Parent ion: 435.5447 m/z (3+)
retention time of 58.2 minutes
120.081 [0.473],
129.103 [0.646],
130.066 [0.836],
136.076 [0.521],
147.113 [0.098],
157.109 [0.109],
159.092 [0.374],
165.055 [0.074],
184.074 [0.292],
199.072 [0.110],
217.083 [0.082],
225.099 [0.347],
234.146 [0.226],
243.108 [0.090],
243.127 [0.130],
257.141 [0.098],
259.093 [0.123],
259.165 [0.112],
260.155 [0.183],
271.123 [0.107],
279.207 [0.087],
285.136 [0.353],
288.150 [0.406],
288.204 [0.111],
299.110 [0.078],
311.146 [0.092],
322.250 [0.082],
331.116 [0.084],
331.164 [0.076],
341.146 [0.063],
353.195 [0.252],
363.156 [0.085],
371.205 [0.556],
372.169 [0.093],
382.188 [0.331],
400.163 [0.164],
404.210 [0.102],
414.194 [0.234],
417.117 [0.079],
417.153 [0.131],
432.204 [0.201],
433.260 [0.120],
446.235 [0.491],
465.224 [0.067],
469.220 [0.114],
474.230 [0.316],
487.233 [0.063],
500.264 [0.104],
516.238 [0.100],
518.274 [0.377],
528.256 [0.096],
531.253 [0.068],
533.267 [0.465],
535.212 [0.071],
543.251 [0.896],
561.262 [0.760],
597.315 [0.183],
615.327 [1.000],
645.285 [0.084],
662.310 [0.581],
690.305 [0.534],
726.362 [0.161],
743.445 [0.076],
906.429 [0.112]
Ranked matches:
1) RMWSEPFHSK 0.99
Mods: none
Chemical formula: C59H85N17O15S
Monoisotopic mass: 1303.6132 Da
Precursor error: -0.7 ppm
Matched intensity: 69%
Bond coverage: 8 of 9
Protein: Signal peptide peptidase-like 3 (SPPL3, Q8TCT6)
Order not shown by the fragments: R1-M2
Peak labels: 615.327 y5, 543.251 b4-H2O, 561.262 b4, 129.103 y1-H2O, 662.310 a5, 371.205 y3, 690.305 b5, 446.235 a3, 120.081 F immonium, 533.267 a4, 288.150 b2, 518.274 y4, 159.092 W immonium, 285.136 internal FH, 225.099 internal HS, 382.188 internal PFH, 474.230 b3, 353.195 y3-H2O, 234.146 y2, 260.155 a2, 597.315 y5-H2O, 726.362 y6-H2O, 469.220 internal PFHS, 199.072 internal SE-H2O, 271.123 b2-NH3, 500.264 y4-H2O, 147.113 y1, 257.141 internal FH-CO, 372.169 internal FHS, 217.083 internal SE

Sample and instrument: The sample under study is from Homo sapiens. Proteogenomic study of the MHC class I immunopeptidome of primary non-small cell lung cancer tumors, using sample-specific RNA-seq databases to identify MHC I-associated peptides and classify them as mutated or unmutated tumor antigens. All runs are tumor samples from individual patients, some injected twice, with no treatment or control groups. Recorded for this sample: material: lung tumor tissue; clinical group: non-small cell lung carcinoma; extract: MHC class I immunoprecipitation (W6/32), eluted peptides. Enzyme: none (no digestion step). Acquired on orbitrap.